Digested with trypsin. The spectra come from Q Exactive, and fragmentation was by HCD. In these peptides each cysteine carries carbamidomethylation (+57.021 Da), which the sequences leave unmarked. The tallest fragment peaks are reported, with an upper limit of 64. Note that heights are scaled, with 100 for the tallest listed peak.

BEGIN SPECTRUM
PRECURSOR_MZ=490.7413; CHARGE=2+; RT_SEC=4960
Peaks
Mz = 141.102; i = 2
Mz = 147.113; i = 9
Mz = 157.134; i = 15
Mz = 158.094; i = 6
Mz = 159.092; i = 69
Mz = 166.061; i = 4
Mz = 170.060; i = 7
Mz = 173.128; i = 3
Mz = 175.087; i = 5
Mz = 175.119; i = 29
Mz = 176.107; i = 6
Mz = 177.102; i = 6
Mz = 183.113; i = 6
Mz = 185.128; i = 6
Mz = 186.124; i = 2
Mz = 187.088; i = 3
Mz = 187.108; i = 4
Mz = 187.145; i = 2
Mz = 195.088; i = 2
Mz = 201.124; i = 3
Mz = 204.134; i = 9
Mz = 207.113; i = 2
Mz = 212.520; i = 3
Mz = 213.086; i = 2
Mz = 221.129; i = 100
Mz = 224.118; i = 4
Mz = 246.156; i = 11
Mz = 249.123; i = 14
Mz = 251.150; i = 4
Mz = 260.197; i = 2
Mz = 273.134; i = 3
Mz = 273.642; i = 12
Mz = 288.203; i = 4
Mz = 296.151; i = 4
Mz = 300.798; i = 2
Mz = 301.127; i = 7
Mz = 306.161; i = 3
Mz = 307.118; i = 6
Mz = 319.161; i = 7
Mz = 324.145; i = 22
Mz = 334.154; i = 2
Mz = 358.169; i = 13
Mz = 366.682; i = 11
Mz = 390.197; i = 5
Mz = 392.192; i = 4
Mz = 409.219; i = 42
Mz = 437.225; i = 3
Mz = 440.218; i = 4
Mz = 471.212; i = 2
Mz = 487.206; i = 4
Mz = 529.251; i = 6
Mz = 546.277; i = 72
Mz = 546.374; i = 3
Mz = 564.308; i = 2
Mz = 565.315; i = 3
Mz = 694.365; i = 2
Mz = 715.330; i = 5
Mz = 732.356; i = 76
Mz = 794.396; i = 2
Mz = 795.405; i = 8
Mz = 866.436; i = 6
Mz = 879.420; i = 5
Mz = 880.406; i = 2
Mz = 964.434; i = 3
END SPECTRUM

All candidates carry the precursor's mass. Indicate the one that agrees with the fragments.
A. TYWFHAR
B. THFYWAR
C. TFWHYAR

Option C: TFWHYAR. Matching b and y ions: 4 for A, 4 for B and 10 for C.

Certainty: 0.99
Peak labels: y1-NH3 = 158.094; Imm-W = 159.092; y1 = 175.119; a2 = 221.129; y2 = 246.156; b2 = 249.123; int. HY-CO = 273.134; y4^2 = 273.642; int. WH-CO = 296.151; int. HY = 301.127; int. FW-CO = 306.161; int. WH = 324.145; int. FW = 334.154; y5-NH3^2 = 358.169; y5^2 = 366.682; y3-NH3 = 392.192; y3 = 409.219; y6^2 = 440.218; int. FWH = 471.212; int. WHY = 487.206; y4-NH3 = 529.251; y4 = 546.277; y5-NH3 = 715.330; y5 = 732.356; y6 = 879.420